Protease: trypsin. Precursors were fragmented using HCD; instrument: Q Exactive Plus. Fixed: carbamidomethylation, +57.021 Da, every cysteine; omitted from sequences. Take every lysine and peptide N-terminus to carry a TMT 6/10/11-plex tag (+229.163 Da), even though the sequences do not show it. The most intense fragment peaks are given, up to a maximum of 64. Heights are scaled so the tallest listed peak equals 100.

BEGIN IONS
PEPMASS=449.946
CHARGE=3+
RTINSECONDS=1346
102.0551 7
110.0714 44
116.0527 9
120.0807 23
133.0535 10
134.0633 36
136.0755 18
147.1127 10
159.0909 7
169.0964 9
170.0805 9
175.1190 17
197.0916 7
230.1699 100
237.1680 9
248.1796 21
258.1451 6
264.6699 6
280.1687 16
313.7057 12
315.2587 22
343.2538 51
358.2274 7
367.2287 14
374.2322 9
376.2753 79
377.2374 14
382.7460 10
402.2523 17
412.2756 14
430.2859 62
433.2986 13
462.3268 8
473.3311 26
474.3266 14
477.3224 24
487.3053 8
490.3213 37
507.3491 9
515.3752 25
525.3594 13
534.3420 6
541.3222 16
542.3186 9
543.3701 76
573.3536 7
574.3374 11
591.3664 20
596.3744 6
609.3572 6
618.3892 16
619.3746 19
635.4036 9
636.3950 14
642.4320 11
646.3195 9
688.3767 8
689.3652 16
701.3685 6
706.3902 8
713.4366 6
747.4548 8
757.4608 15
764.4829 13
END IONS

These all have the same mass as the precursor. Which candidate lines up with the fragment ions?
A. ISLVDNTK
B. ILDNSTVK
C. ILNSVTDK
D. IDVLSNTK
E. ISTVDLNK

A, that is, ISLVDNTK. Matched b and y ions per candidate: 9 for A, 2 for B, 2 for C, 5 for D and 4 for E.

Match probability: 0.99
Annotation:
230.1699 → cleaved tag
315.2587 → a1
343.2538 → b1
376.2753 → y1
412.2756 → b2-H2O
430.2859 → b2
477.3224 → y2
515.3752 → a3
525.3594 → b3-H2O
543.3701 → b3
573.3536 → y3-H2O
574.3374 → y3-NH3
591.3664 → y3
642.4320 → b4
688.3767 → y4-H2O
689.3652 → y4-NH3
706.3902 → y4
757.4608 → b5